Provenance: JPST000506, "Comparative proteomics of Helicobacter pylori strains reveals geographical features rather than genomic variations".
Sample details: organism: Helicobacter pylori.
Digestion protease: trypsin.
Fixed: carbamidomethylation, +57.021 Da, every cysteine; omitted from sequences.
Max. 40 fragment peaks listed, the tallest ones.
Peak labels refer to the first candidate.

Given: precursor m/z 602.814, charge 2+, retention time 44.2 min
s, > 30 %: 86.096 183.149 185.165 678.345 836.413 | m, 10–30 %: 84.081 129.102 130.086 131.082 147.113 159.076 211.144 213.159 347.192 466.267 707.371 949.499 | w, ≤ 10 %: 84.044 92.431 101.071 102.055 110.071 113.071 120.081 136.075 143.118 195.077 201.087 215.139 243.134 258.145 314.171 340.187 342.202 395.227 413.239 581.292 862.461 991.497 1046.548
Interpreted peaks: 86.096 -> immonium L/I; 183.149 -> internal PI-CO; 836.413 -> y7; 147.113 -> y1; 84.081 -> immonium K-NH3; 211.144 -> internal PI; 129.102 -> y1-H2O; 949.499 -> y8; 347.192 -> y3; 159.076 -> b2; 130.086 -> y1-NH3; 131.082 -> a2; 707.371 -> y6; 102.055 -> immonium E; 340.187 -> internal PIE; 84.044 -> immonium E-H2O; 120.081 -> immonium F; 201.087 -> internal AE; 258.145 -> y2-H2O; 243.134 -> internal IE; 1046.548 -> y9; 215.139 -> internal IE-CO
Suggested sequence: ASPIENFVAEK
Assignment confidence: 0.99
Chemical formula: C54H85N13O18 | Calculated monoisotopic mass: 1203.6136 Da | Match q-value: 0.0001 | Precursor neutral mass: 1203.613 Da | Stretches of unproven order: A1-S2, N6-V8, A9-E10